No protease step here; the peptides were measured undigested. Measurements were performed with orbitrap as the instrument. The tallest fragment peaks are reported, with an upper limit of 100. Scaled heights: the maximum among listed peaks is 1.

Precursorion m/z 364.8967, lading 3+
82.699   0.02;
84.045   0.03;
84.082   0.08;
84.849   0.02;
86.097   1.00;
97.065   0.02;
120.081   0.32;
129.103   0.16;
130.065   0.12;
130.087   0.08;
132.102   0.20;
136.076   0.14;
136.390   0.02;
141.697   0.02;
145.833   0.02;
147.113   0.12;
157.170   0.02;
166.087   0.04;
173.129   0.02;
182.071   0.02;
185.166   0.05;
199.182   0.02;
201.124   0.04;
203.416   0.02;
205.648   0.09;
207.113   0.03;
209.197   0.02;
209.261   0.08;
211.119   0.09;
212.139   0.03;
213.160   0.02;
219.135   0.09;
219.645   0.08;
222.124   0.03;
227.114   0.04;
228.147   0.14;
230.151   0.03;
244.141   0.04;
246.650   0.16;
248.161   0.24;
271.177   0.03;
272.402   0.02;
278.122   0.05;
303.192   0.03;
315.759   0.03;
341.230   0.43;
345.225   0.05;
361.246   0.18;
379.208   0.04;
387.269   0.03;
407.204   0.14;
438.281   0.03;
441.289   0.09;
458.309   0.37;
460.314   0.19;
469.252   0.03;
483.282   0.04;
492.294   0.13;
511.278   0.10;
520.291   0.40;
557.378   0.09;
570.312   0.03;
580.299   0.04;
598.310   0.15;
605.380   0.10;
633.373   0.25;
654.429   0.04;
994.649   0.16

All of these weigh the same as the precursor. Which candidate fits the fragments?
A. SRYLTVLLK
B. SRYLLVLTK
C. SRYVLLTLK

Option B.

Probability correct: 0.99
Marked peaks: 84.082 K-NH3 immonium, 86.097 L/I immonium, 129.103 y1-H2O, 130.087 y1-NH3, 136.076 Y immonium, 147.113 y1, 185.166 internal LV-CO, 213.160 internal LV, 227.114 b2-NH3, 230.151 y2-H2O, 244.141 b2, 248.161 y2, 361.246 y3, 379.208 a3, 407.204 b3, 460.314 y4, 492.294 a4, 520.291 b4, 605.380 a5, 633.373 b5
Apparently also in the isolation window: ARIPPVAVRL, charge 3, m/z 364.57; its peaks: 132.102 y1, 228.147 b2, 341.230 b3, 387.269 y3, 438.281 b4, 458.309 y4, 557.378 y5, 654.429 y6